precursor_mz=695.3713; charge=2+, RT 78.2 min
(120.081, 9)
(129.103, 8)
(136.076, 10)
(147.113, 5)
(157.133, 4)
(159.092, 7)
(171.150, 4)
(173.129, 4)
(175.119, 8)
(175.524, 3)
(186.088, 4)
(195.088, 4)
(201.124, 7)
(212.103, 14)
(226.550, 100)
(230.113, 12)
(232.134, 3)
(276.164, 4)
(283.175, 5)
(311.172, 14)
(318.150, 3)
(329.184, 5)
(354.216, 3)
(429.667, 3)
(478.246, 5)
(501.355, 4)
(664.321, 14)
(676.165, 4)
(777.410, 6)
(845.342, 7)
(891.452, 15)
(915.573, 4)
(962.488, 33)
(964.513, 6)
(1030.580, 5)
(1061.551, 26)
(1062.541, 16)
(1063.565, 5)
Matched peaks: [(175.119, "y1 +R"), (276.164, "y2 +T"), (478.246, "y4 +AM"), (664.321, "y5 +W"), (777.410, "y6 +I"), (891.452, "y7 +N"), (962.488, "y8 +A"), (1061.551, "y9 +V"), (230.113, "b3 +GAT"), (329.184, "b4 +V"), (212.103, "b3-18"), (311.172, "b4-18"), (173.129, "int TV-28"), (186.088, "int AN"), (201.124, "int TV"), (159.092, "W immonium")]
Best candidate: GATVVANIWAMTR, firm
PTMs: none
Calculated monoisotopic mass: 1388.7235 Da
Explained intensity: 46%
Backbone bonds with an ion: 9 of 12
From protein: Cytochrome P450 (FOMPIDRAFT_1050052, S8E4B0)
Residues: 395-407

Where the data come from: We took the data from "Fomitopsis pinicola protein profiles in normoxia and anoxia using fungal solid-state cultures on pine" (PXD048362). The analysed material came from Fomitopsis pinicola. enzyme=trypsin. Instrument | Orbitrap Exploris 480.